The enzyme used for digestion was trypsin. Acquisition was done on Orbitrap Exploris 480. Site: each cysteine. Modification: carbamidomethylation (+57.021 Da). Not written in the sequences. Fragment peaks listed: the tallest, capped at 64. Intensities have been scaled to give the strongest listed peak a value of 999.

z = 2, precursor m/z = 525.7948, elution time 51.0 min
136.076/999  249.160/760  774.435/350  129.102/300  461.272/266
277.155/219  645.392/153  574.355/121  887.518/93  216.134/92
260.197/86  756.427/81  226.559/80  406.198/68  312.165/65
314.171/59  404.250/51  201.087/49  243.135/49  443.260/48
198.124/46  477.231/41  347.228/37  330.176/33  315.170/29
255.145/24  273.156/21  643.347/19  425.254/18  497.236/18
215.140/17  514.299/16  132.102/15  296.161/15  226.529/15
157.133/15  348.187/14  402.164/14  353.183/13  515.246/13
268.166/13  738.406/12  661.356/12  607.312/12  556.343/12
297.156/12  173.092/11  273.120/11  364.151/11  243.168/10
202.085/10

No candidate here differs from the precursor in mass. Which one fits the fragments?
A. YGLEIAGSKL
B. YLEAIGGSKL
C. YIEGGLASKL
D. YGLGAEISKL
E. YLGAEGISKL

Answer: B
Compare the matched b and y ions: 5 for A, 12 for B, 8 for C, 4 for D and 6 for E.

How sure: 99%
Fragment annotation: immonium Y = 136.08, a2 = 249.16, y8 = 774.44, y5 = 461.27, b2 = 277.16, y7 = 645.39, y6 = 574.36, y9 = 887.52, int(SK) = 216.13, y2 = 260.20, y8-H2O = 756.43, b3 = 406.20, int(LEA) = 314.17, y4 = 404.25, int(EA) = 201.09, int(LE) = 243.14, y5-H2O = 443.26, int(SK-H2O) = 198.12, b4 = 477.23, y3 = 347.23, int(GGSK) = 330.18, int(GSK-H2O) = 255.15, int(GSK) = 273.16, int(LE-CO) = 215.14, y1 = 132.10, int(LEA-H2O) = 296.16, y6-H2O = 556.34, int(EA-CO) = 173.09, y2-NH3 = 243.17